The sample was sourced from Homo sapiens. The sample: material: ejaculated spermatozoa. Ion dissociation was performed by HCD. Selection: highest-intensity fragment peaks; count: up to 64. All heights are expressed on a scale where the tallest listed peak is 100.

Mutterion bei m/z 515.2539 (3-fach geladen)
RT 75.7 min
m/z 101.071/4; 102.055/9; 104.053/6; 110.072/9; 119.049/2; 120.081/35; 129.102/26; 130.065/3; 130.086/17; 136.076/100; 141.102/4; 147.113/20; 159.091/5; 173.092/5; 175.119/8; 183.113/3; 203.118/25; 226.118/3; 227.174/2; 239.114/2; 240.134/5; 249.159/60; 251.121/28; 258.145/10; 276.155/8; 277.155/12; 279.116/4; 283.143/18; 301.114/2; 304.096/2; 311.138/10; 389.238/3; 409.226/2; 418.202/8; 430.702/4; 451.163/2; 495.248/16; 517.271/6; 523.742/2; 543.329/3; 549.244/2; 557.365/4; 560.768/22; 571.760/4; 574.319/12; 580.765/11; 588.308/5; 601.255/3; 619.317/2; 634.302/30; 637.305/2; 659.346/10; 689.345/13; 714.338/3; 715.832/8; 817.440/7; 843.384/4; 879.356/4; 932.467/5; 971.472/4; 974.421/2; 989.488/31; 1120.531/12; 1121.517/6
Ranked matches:
#1 LYFMGDKDGQLEK (very high, 99%)
Mods: none
Calculated mass: 1542.7388 Da
Precursor error: +0.7 ppm
From protein: A-kinase anchor protein 4 (AKAP4, Q5JQC9)
Position in protein: 791-803
Residues the ladder does not order: G9-Q10
Peaks accounted for:
y(1) 147.113
y(2) 276.155
y(3) 389.238
y(5) 574.319
y(6) 689.345
y(7) 817.440
y(7)(2+) 409.226
y(8) 932.467
y(9) 989.488
y(9)(2+) 495.248
y(10) 1120.531
y(10)(2+) 560.768
y(11)(2+) 634.302
y(12)(2+) 715.832
b(2) 277.155
y(1)-H2O 129.102
y(1)-NH3 130.086
y(2)-H2O 258.145
y(9)-H2O 971.472
a(2) 249.159
internal-FM-CO 251.121
internal-FM 279.116
internal-YF-CO 283.143
internal-DGQ 301.114
internal-MGD 304.096
internal-YF 311.138
internal-FMGD 451.163
imm Q 101.071
imm E 102.055
imm M 104.053
imm F 120.081
imm Y 136.076